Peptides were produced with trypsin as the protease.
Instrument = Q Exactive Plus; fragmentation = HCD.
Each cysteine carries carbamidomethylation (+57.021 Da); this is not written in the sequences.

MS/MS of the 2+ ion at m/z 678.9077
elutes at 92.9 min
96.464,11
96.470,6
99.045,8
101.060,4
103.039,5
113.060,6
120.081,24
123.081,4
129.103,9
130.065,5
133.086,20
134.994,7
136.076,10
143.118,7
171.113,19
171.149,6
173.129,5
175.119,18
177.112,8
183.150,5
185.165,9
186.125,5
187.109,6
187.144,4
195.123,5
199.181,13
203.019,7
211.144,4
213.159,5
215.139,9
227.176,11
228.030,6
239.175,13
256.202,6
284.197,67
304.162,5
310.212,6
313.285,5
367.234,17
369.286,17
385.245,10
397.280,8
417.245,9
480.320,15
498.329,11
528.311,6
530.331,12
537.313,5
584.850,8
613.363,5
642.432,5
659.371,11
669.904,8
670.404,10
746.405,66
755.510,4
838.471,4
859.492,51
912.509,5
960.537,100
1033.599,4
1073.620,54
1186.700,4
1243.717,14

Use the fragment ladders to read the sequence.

The neutral mass is 1355.801 Da for the 2+ precursor at m/z 678.9077.

With water plus a proton (19.018) as the starting point, the y ladder from the C-terminus reads:
y1 175.119: +156.101 = R
y2 304.162: +129.043 = E
y3 417.245: +113.083 = L/I
y4 530.331: +113.086 = L/I
y5 659.371: +129.040 = E
y6 746.405: +87.034 = S
y7 859.492: +113.087 = L/I
y8 960.537: +101.045 = T
y9 1073.620: +113.083 = L/I
y10 1186.700: +113.080 = L/I
y11 1243.717: +57.017 = G
From the final y ion to the whole peptide (MH+): 113.09 = L/I

The b series is read from the N-terminus and starts from a proton (1.007):
b2 171.113: +170.106 = a gap that could be A + V, or G + L/I
b3 284.197: +113.084 = L/I
b4 397.280: +113.083 = L/I
b5 498.329: +101.049 = T

IGILTLSEILER is the matched peptide, and its calculated mass is 1355.802 Da. The steps do not tell L from I, so the letters chosen there are not shown by the ladders.

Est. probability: 99%
Assignments: y1 = 175.119, y2 = 304.162, y3 = 417.245, y4 = 530.331, y5 = 659.371, y6 = 746.405, y7 = 859.492, y8 = 960.537, y9 = 1073.620, y9++ = 537.313, y10 = 1186.700, y11 = 1243.717, b2 = 171.113, b3 = 284.197, b4 = 397.280, b5 = 498.329, y9-H2O++ = 528.311, y10-H2O++ = 584.850, y11-H2O++ = 613.363, b5-H2O = 480.320, a2 = 143.118, a3 = 256.202, a4 = 369.286, p-H2O++ = 669.904, int. LT-CO = 187.144, int. IL-CO = 199.181, int. LT = 215.139, int. IL = 227.176, int. GILT = 385.245, p-H2O++ iso1 = 670.404